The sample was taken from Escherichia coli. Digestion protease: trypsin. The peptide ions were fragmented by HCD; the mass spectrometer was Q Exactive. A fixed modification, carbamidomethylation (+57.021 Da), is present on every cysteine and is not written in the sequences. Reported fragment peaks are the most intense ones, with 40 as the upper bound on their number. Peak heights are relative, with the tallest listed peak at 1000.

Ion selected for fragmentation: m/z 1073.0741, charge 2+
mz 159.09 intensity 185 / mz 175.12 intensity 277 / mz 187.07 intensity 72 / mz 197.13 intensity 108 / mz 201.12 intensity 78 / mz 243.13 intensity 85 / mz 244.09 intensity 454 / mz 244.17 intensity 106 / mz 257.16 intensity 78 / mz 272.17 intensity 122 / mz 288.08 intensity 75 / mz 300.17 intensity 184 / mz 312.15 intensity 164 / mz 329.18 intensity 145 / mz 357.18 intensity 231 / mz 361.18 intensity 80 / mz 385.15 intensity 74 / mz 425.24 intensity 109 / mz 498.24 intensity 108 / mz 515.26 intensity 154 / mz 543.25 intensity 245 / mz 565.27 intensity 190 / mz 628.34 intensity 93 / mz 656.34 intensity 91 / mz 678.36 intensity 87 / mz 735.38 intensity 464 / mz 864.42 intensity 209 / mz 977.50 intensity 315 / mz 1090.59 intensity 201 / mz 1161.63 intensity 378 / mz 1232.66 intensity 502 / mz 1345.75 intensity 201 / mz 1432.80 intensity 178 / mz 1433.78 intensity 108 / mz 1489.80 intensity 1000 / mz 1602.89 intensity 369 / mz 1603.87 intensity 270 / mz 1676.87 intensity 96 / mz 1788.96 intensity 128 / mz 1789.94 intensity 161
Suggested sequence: GGEIWLGSLAALLEGLGFGER - high, 99%
Elemental formula: C98H153N25O29; Monoisotopic mass: 2144.1266 Da; Precursor error: +3.3 ppm; Explained intensity: 80%; Bond coverage: 15 of 20; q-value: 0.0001; From protein: Transcriptional repressor PaaX (paaX, P76086); Residues: 35-55; Precursor neutral mass: 2144.134 Da; Order not shown by the fragments: G1-E3, G7-S8, G17-F18, G19-E20
Fragment assignments: y1 at 175.12, y3 at 361.18, y5 at 565.27, y6 at 678.36, y7 at 735.38, y8 at 864.42, y9 at 977.50, y10 at 1090.59, y11 at 1161.63, y12 at 1232.66, y13 at 1345.75, y15 at 1489.80, y16 at 1602.89, y17 at 1788.96, b3 at 244.09, b4 at 357.18, b5 at 543.25, b6 at 656.34, a4 at 329.18, a5 at 515.26, a6 at 628.34, internal-GE at 187.07, internal-SL at 201.12, internal-EI at 243.13, internal-IW-CO at 272.17, internal-IW at 300.17, Imm-W at 159.09